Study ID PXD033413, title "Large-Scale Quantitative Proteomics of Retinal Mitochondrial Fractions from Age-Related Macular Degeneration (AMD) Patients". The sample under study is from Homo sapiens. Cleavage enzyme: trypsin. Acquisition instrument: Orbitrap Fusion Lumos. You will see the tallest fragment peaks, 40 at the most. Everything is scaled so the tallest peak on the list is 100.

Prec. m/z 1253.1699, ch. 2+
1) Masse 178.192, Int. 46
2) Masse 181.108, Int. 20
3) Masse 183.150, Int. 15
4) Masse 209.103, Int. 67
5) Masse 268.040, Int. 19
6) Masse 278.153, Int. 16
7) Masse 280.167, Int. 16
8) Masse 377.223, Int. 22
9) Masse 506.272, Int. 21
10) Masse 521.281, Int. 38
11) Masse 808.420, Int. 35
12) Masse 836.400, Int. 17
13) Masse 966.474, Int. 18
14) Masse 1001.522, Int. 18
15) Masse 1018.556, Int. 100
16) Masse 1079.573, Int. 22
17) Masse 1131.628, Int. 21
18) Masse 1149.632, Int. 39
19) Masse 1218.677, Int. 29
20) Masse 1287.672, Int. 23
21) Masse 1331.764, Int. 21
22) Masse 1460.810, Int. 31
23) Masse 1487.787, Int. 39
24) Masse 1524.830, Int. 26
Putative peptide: HAPLSPNQTVEISLPLSTVGSVMK
Estimated probability: 90%
Mods: none
Calculated mass: 2504.3309 Da
Matched intensity: 70%
Cleavages seen: 11 of 23
Protein's organism: Homo sapiens
Precursor neutral mass: 2504.325 Da
Cleavage: one end was not made by the enzyme
Fragment assignments: 278.153 y2, 377.223 y3, 521.281 y5, 808.420 y8, 1018.556 y10, 1131.628 y11, 1218.677 y12, 1331.764 y13, 1460.810 y14, 209.103 b2, 506.272 b5, 1287.672 b12, 1487.787 b14, 1001.522 y10-NH3, 181.108 a2